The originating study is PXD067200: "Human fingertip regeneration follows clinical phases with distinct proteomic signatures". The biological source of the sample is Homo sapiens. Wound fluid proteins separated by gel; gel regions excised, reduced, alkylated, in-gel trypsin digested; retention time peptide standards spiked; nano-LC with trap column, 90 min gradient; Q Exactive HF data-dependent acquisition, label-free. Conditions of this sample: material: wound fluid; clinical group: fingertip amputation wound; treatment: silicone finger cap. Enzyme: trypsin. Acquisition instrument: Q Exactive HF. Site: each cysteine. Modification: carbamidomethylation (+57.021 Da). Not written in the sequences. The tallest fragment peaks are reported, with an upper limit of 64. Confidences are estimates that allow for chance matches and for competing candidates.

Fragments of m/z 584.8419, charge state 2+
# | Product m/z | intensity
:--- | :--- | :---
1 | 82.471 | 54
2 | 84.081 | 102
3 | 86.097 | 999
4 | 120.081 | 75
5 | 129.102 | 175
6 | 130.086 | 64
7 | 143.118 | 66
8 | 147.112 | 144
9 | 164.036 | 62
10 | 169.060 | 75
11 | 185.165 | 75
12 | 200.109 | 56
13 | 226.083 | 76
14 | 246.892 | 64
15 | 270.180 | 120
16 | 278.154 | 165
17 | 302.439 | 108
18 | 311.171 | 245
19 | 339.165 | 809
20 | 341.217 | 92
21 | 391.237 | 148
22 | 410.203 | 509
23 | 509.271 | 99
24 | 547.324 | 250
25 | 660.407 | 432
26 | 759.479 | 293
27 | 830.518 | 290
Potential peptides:
1) AD(-h2o)GLAVIGVLMK (strong, 85%)
Formula: C53H93N13O14S; Calculated mass: 1167.6686 Da; Intensity explained: 90%; Bond coverage: 9 of 11; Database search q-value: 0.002; From protein: Carbonic anhydrase 1 (CA1, P00915); Taxon: Homo sapiens; Observed mass: 1167.669 Da; Residues whose order the peaks leave open: A1-D2, G8-V9
Ions assigned: 84.081 is imm K-NH3, 86.097 is imm L/I, 129.102 is y1-H2O, 130.086 is y1-NH3, 147.112 is y1, 169.060 is b2, 226.083 is b3, 270.180 is internal VIG, 278.154 is y2, 311.171 is a4, 339.165 is b4, 341.217 is internal GLAV, 391.237 is y3, 410.203 is b5, 509.271 is b6, 547.324 is y5, 660.407 is y6, 759.479 is y7, 830.518 is y8